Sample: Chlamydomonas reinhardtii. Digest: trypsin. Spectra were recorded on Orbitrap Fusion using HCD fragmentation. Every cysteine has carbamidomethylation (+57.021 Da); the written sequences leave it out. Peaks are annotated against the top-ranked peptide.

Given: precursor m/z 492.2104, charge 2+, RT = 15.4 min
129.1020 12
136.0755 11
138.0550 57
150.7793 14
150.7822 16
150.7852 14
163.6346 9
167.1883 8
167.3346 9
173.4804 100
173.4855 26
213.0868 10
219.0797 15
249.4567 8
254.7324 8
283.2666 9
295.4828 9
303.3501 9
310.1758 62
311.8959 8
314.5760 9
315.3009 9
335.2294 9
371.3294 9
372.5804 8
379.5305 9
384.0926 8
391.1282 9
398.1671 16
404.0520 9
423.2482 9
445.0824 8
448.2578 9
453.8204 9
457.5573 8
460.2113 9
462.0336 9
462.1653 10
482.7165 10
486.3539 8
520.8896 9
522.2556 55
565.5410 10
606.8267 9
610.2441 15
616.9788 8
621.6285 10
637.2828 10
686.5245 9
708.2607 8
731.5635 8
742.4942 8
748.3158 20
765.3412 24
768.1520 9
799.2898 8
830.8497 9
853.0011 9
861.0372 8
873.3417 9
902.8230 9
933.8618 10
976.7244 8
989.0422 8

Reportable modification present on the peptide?
Yes - oxidation on M2.

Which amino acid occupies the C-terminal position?
Residue: lysine (K).

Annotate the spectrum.
y2 +YK (310.1758); y4 +PD (522.2556); y5 +D (637.2828); y6 +Q (765.3412); b2 +AM(+15.99) (219.0797); b4 +QD (462.1653); y1-18 (129.1020); y6-17 (748.3158); b4-64 (398.1671); b6-64 (610.2441); precursor-64^2+ (460.2113); M(+15.99)QD internal (391.1282); immonium Y (136.0755)

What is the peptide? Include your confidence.
AM(+15.99)QDPDYK
Assignment confidence: 0.99

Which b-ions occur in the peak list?
b2 and b4.

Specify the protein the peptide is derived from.
STI1/HOP DP domain-containing protein (CHLRE_03g173350v5, A0A2K3DX75), residues 161 to 168.

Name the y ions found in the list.
y2, y4, y5 and y6.

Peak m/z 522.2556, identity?
The identity of the m/z 522.2556 peak is y4: the last 4 residues (PDYK), charge 1+.